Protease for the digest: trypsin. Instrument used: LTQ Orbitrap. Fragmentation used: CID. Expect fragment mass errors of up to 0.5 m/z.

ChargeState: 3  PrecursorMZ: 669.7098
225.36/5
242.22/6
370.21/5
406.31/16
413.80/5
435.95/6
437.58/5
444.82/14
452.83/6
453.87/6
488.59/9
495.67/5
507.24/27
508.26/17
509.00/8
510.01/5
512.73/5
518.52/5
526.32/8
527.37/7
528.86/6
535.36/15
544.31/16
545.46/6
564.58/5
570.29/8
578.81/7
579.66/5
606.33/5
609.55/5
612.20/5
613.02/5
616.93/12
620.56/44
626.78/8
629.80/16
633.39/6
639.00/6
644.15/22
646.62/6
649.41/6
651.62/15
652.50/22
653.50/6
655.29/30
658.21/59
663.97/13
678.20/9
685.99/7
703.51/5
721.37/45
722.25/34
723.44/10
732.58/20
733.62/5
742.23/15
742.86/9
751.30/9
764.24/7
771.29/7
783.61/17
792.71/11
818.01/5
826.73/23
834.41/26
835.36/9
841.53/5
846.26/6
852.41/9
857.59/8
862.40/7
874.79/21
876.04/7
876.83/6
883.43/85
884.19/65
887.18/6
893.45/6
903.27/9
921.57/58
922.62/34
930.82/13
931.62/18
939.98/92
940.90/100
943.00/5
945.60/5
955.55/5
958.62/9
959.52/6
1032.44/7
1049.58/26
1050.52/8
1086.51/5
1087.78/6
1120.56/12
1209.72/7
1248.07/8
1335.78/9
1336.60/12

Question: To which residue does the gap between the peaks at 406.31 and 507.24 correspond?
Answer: The distance between the peaks is 100.93, which fits the residue mass of threonine (T), 101.05.

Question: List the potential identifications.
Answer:
1. KINSTKSQAQSLTITTTGK (99%)

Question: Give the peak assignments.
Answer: b2 242.22, y4 406.31, y14(3+) 488.59, y5 507.24, b5-18 526.32, b5 544.31, b5 M+1 545.46, b12(2+) 644.15, b6-17 655.29, precursor-18(3+) 663.97, y7 721.37, y14(2+) 732.58, b14(2+) 751.30, y16(2+) 826.73, y8 834.41, y8 M+1 835.36, b16(2+) 852.41, y17(2+) 883.43, y9 921.57, y9 M+1 922.62, y18(2+) 939.98, b9 958.62, b9 M+1 959.52, y10 1049.58, y10 M+1 1050.52, b10 1086.51, y11 1120.56, y13 1335.78

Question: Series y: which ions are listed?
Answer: y4, y5, y7, y8, y9, y10, y11, y13, y14, y16, y17 and y18.

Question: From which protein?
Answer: Mannose-specific adhesin, LPXTG-motif cell wall anchor (msa, F9UN23), residues 210 to 228.

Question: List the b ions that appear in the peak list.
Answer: b2, b5, b9, b10, b12, b14 and b16.

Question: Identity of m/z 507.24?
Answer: Ion: y5. m/z: 507.24. Corresponds to the last 5 residues (TTTGK), charge 1+.